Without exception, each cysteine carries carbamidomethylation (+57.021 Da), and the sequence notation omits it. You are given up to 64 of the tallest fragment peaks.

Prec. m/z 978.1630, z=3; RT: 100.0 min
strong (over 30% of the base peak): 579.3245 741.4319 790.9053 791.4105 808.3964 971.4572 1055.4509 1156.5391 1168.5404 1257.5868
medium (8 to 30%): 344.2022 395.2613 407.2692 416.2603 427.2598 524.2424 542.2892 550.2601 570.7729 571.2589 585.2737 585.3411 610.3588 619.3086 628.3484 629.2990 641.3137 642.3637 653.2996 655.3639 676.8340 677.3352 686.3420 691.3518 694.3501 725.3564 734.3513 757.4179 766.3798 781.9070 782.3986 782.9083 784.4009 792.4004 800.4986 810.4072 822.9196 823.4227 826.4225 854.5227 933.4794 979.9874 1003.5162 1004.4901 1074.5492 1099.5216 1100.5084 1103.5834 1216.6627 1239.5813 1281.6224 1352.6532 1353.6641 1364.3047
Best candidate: LTFEQFCELLAPIITGQYNDYQLR
Chance of being right: 0.99
Modified residues: only the fixed ones | Elemental formula: C134H202N32O40S | Share of listed intensity explained: 60% | Measured neutral mass: 2931.467 Da
Peak labels: 416.26 -> y3 | 579.32 -> y4 | 694.35 -> y5 | 808.40 -> y6 | 971.46 -> y7 | 1099.52 -> y8 | 550.26 -> y8++ | 1156.54 -> y9 | 1257.59 -> y10 | 629.30 -> y10++ | 790.91 -> y13++ | 826.42 -> y14++ | 619.31 -> b5 | 766.38 -> b6 | 1055.45 -> b8 | 1168.54 -> b9 | 1281.62 -> b10 | 1352.65 -> b11 | 677.34 -> y5-NH3 | 1239.58 -> y10-H2O | 1353.66 -> y11-NH3 | 676.83 -> y11-H2O++ | 781.91 -> y13-H2O++ | 782.40 -> y13-NH3++ | 344.20 -> b3-H2O | 610.36 -> internal PIITGQ | 791.41 -> y13++ isotope

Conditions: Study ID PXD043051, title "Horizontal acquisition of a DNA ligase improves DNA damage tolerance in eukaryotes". Sample organism: Adineta vaga. Sample details: material: whole animal soluble protein extract. Cleavage enzyme: trypsin. MS used: timsTOF Pro.